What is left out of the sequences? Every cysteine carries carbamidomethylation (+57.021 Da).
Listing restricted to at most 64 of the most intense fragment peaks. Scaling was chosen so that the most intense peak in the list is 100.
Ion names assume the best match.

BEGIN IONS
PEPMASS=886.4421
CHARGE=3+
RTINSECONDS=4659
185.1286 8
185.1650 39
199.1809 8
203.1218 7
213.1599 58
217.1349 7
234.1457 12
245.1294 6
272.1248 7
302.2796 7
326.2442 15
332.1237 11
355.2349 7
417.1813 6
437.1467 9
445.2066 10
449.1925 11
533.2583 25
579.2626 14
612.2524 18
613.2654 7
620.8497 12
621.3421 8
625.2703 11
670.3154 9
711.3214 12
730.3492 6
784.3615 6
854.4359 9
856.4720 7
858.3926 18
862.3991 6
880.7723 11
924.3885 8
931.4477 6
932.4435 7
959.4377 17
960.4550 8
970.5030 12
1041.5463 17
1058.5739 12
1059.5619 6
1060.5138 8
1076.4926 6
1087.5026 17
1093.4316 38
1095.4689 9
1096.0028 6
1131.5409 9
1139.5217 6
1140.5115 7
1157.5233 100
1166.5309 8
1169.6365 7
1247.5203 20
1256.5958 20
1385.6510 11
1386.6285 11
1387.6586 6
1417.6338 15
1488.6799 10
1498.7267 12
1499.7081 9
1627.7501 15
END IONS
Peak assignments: 185.1286: IA internal, 185.1650: a2, 213.1599: b2, 234.1457: y2, 272.1248: AAE internal, 326.2442: b3, 533.2583: y5, 579.2626: y10^2, 625.2703: PEFNH internal, 670.3154: y6, 784.3615: y7, 856.4720: b8-18, 880.7723: prec-17^3, 1139.5217: y10-18, 1140.5115: y10-17, 1157.5233: y10, 1166.5309: y21^2, 1256.5958: y11, 1385.6510: y12, 1498.7267: y13, 1627.7501: y14
Best hit: VLIAAEYNGVELEVPEFNHPSDSK
Est. probability: 90%
Calculated mass: 2656.3021 Da
Mass error: +0.9 ppm
Intensity explained: 47%
Bond coverage: 11 of 23
Protein match: Eukaryotic elongation factor-1 B gamma (EEF1Bgamma, D7G6C4)
Taxon: Ectocarpus siliculosus
Neutral mass: 2656.304 Da
Order not shown by the fragments: V1-L2, A4-V10, P15-F17, P20-D22, S23-K24

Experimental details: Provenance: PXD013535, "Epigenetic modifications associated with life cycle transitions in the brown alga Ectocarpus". The biological material was derived from Ectocarpus siliculosus. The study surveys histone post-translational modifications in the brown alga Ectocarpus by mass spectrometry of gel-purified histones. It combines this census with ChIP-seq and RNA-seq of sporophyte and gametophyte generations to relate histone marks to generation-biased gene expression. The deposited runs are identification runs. Experimental condition: strain: Ec32; material: histones from isolated nuclei; extract: acid-extracted histones, SDS-PAGE gel band, protease digest. The proteins were cleaved with trypsin. Data were collected with HCD fragmentation on Q Exactive HF-X.